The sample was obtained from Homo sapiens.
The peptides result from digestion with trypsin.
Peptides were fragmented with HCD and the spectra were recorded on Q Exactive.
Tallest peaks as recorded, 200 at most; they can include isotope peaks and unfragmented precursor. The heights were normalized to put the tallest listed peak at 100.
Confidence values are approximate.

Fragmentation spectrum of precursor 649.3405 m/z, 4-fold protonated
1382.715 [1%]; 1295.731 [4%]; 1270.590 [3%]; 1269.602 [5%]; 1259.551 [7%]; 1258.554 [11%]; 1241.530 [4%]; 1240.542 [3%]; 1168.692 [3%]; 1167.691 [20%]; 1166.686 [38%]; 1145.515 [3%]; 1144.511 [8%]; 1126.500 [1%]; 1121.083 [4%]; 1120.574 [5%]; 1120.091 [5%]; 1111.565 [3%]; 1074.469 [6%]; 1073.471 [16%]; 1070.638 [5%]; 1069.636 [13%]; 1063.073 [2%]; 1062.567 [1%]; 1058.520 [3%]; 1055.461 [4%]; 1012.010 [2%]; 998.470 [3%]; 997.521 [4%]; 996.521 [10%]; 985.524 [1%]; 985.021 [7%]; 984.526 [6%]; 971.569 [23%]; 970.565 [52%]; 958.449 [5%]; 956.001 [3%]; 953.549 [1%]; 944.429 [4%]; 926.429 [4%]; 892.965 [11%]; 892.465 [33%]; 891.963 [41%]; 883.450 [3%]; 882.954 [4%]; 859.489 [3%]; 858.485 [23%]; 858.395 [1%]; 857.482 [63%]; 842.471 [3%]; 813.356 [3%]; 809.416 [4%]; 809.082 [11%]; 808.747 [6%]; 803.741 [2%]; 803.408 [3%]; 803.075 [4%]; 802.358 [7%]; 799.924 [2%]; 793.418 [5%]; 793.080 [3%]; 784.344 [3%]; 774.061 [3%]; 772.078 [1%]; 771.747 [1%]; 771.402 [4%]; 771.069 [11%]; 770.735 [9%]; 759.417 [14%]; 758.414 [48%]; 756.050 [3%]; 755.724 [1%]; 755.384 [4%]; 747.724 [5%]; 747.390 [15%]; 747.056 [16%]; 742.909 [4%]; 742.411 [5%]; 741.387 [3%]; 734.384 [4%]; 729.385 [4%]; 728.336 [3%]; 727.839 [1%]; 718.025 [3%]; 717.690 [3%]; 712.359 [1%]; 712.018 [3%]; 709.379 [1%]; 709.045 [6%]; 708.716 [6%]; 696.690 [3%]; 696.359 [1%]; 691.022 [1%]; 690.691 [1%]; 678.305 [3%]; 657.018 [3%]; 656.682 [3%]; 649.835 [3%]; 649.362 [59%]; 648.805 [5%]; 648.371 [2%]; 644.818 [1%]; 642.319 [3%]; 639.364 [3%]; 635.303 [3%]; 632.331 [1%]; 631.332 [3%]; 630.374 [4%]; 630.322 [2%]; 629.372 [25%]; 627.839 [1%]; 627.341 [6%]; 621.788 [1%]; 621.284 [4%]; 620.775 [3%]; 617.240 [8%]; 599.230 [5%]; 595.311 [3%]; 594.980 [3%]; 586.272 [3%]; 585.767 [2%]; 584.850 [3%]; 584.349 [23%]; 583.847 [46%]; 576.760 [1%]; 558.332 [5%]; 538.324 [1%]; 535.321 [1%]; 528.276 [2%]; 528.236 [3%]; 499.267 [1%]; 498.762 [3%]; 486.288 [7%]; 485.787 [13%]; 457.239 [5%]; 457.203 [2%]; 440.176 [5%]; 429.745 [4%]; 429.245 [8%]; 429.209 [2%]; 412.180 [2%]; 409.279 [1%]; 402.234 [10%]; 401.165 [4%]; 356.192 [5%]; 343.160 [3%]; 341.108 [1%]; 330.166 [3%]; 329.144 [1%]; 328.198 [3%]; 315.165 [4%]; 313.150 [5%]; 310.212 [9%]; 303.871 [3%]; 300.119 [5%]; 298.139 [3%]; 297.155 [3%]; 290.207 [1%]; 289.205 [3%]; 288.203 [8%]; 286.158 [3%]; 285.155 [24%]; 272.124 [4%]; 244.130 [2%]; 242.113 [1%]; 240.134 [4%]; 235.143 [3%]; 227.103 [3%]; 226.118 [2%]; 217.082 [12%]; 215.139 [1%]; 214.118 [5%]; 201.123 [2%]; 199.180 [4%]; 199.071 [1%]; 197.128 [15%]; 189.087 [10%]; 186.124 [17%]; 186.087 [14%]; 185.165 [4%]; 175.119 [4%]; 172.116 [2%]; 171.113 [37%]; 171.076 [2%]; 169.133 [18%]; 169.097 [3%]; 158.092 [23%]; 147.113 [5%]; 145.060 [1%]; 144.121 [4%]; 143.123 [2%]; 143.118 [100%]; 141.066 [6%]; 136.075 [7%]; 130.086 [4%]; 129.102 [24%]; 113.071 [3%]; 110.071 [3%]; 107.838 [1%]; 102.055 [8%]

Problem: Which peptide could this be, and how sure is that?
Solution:
  AVNAN(+0.98)GVGKPSDTSEPVLVEARPGTK 0.95

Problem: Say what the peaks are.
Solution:
143.118: a2
857.482: y8
970.565: y9
758.414: y7
583.847: y11^2
891.963: y17^2
1166.686: y11
171.113: b2
892.465: y17^2+i
629.372: y6
129.102: y1-H2O
285.155: b3
158.092: int NA-CO
584.349: y11^2+i
858.485: y8+i
971.569: y9+i
1167.691: y11+i
169.133: int PV-CO
186.124: int GK
747.056: y22^3
197.128: int PV
747.390: y22^3+i
186.087: int NA
759.417: y7+i
1069.636: y10
485.787: y9^2
217.082: int DT
892.965: y17^2+2i
771.069: y23^3+i
809.082: y24^3+i
402.234: y4
189.087: int TS
310.212: int PVL
770.735: y23^3
429.245: y8^2
102.055: immonium E
617.240: int PSDTSE
486.288: y9^2+i
985.021: y19^2+i
984.526: y19^2
808.747: y24^3
709.045: y21^3+i
708.716: y21^3
747.724: y22^3+2i
1070.638: y10+i
300.119: int PSD
558.332: y5
356.192: b4
214.118: int VN
147.113: y1
742.411: y14^2
771.402: y23^3+2i
809.416: y24^3+2i
630.374: y6+i
429.745: y8^2+i
272.124: int N(+0.98)GV
130.086: y1-NH3
401.165: int PSDT
882.954: y17-H2O^2
1295.731: y12
742.909: y14^2+i
144.121: a2+i
656.682: y19^3
883.450: y17-H2O^2+i
1111.565: y22-NH3^2
1168.692: y11+2i
498.762: b11^2
657.018: y19^3+i
595.311: y17^3+i
584.850: y11^2+2i
328.198: a4
286.158: b3+i
639.364: y12-H2O^2
741.387: y7-NH3
594.980: y17^3
227.103: int EP
528.236: b6
859.489: y8+2i
343.160: int AN(+0.98)GV
1063.073: y21^2+i
799.924: y15^2
172.116: b2+i
171.076: int TS-H2O
329.144: int N(+0.98)GVG
1062.567: y21^2
199.071: int DT-H2O
535.321: y10^2
538.324: int PVLVE
709.379: y21^3+2i
985.524: y19^2+2i
499.267: b11^2+i
409.279: int PVLV